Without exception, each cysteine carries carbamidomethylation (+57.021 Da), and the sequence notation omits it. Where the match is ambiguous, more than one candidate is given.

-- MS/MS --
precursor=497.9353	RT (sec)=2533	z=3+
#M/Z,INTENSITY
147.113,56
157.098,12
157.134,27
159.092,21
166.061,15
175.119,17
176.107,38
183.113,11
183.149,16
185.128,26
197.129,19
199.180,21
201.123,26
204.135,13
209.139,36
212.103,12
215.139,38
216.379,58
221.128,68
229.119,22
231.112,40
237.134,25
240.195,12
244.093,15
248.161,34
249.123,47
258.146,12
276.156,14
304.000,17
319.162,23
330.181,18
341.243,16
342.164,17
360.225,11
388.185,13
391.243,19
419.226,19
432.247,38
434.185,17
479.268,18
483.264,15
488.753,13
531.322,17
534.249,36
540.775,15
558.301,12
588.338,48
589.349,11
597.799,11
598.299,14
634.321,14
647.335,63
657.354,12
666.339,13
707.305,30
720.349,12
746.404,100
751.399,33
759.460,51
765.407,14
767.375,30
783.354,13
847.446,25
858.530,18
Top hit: LAINN[Deamidated]GPNSLHGGVK
Posterior probability: 75%
Observed mass: 1490.784 Da
Peaks accounted for: 147.113 is y1 | 360.225 is y4 | 483.264 is y10²⁺ | 540.775 is y11²⁺ | 597.799 is y12²⁺ | 185.128 is b2 | 157.134 is a2 | 746.404 is precursor²⁺ | 598.299 is y12²⁺ M+1

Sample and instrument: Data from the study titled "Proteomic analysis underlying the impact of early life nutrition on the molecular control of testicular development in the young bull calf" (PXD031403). Source species: Bos taurus. Sample details: material: testes parenchyma. Proteins were proteolysed with trypsin. Fragmentation was carried out by HCD, with Q Exactive as the instrument.